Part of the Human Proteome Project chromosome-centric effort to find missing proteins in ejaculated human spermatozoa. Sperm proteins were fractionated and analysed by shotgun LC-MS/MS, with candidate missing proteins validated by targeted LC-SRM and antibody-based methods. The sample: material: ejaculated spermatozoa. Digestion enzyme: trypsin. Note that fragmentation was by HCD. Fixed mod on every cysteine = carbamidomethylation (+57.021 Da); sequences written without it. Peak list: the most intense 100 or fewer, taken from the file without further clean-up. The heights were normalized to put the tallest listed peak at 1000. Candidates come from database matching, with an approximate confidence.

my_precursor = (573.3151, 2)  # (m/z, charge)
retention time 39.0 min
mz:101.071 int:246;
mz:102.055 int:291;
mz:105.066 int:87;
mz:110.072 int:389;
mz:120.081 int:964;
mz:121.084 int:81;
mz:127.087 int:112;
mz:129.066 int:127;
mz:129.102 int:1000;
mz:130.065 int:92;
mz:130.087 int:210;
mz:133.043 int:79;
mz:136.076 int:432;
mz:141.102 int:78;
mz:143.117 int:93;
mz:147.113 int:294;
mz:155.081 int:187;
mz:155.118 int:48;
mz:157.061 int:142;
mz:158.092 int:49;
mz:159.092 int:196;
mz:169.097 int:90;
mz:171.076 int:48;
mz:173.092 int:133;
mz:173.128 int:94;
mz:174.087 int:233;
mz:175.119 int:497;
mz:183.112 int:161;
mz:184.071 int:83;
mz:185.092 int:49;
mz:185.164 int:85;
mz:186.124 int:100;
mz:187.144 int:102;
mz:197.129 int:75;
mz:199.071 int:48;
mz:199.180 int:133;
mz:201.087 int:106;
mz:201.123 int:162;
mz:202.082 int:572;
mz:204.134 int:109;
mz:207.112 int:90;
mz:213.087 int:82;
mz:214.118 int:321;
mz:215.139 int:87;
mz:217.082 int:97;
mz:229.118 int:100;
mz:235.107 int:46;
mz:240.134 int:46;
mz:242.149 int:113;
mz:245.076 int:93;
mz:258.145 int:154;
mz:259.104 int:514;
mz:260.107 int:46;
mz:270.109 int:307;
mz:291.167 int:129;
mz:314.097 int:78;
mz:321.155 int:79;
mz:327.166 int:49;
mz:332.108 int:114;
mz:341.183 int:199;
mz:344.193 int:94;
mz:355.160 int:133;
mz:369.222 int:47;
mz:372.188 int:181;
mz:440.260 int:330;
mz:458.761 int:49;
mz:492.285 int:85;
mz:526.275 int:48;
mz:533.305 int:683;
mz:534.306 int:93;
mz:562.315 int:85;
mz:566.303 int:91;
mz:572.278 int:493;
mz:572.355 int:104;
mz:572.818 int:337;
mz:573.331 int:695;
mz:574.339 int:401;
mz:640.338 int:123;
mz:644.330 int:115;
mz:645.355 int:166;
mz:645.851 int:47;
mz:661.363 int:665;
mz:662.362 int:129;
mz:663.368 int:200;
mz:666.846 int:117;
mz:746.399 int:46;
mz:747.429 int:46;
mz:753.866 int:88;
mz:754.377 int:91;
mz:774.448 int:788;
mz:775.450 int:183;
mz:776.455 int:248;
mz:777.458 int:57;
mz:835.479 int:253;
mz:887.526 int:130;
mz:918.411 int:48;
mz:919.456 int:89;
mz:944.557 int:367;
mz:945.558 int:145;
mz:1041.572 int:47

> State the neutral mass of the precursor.
With 1.00728 as the proton mass, (m/z − 1.00728) × 2 = 1144.616 Da.

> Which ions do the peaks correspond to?
y1 175.119; y5 533.305; y6 661.363; y7 774.448; y8 887.526; y9 944.557; b2 202.082; b3 259.104; b4 372.188; y1-NH3 158.092; y6-NH3 644.330; b2-H2O 184.071; b4-NH3 355.160; b8-NH3 754.377; a2 174.087; a4 344.193; internal SGL-H2O 240.134; internal SGL 258.145; immonium Q 101.071; b3 13C 260.107; y5 13C 534.306; y6 13C 662.362; y7 13C 775.450; y9 13C 945.558

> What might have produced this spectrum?
  NSGLLQGTSIR (very high, 99%)